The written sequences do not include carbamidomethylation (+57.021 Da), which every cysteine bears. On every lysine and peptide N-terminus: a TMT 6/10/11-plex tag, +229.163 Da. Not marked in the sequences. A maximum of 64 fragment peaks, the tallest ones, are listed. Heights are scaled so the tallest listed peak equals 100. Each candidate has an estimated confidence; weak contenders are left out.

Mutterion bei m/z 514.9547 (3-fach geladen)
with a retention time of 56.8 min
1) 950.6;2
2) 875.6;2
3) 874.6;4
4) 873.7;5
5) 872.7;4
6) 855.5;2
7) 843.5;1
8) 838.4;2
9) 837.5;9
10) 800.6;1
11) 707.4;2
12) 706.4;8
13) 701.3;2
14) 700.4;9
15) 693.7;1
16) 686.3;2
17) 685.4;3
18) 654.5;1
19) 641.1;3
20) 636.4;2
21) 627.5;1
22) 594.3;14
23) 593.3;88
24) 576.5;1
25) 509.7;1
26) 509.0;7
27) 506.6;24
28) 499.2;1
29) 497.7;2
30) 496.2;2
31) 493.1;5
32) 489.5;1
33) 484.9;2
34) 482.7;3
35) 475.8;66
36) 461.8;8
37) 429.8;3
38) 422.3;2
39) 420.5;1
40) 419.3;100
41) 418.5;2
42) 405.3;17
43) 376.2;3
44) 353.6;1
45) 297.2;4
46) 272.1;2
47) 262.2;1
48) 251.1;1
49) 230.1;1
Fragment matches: 496.2 [y4] | 593.3 [y5 +P] | 297.2 [y5++] | 706.4 [y6 +I] | 843.5 [y7 +H] | 700.4 [b4] | 837.5 [b5 +H] | 419.3 [b5++] | 950.6 [b6 +I] | 475.8 [b6++] | 509.0 [prec-H2O+++] | 594.3 [y5 M+1] | 701.3 [b4 M+1] | 707.4 [y6 M+1] | 838.4 [b5 M+1]
Proposed sequence: LNWGHIPSHPR
Reliability: 99%
Runners-up: -
Chemical formula: C68[13C]4H108N21[15N]O16
Monoisotopic mass: 1541.8418 Da
Explained intensity: 73%
Bonds covered: 4 of 10
Neutral mass: 1541.842 Da
Stretches of unproven order: L1-G4, S8-R11

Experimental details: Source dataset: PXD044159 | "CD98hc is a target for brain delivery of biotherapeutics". Sample species: Homo sapiens. Proteins were proteolysed with trypsin. Precursors were fragmented using CID; instrument: Orbitrap Fusion. The fragment scans are low resolution (about ±0.5 m/z).